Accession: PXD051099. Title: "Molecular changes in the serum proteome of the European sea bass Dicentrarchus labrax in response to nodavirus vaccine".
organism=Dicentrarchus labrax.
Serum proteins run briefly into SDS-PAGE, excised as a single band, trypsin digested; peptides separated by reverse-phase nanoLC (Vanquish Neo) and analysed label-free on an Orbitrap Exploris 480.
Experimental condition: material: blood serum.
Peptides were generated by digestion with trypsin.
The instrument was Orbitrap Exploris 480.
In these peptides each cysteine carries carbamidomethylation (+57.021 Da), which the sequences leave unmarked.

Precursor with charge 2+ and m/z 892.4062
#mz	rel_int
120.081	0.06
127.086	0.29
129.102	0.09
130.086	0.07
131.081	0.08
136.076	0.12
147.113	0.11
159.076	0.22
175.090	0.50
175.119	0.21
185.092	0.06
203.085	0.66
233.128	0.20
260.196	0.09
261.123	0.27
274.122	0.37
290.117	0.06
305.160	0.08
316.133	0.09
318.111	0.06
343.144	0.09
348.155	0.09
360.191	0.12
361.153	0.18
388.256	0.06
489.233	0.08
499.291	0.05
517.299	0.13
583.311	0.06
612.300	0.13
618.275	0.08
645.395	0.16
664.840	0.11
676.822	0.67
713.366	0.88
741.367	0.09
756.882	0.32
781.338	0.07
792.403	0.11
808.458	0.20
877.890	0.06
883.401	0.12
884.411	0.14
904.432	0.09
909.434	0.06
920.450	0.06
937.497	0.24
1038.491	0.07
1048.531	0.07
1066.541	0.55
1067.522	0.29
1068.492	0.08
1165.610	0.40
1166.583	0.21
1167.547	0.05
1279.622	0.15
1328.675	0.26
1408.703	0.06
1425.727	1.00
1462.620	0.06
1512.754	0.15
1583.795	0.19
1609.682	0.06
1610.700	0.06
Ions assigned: 175.119: y1, 741.367: y7, 904.432: y8, 612.300: y10^2+, 676.822: y11^2+, 159.076: b2, 1462.620: b14, 1609.682: b15, 305.160: y2-17, 131.081: a2, 883.401: prec-18^2+, 120.081: Imm-F, 136.076: Imm-Y
First choice: SASADERYYGYAGAFR (90%)
Molecular formula: C79H110N22O26
Error: +0.9 ppm
Cleavages seen: 7 of 15
Specificity: one end was not made by the enzyme
Residues whose order the peaks leave open: S1-A2, S3-D5, R7-Y8, G10-A14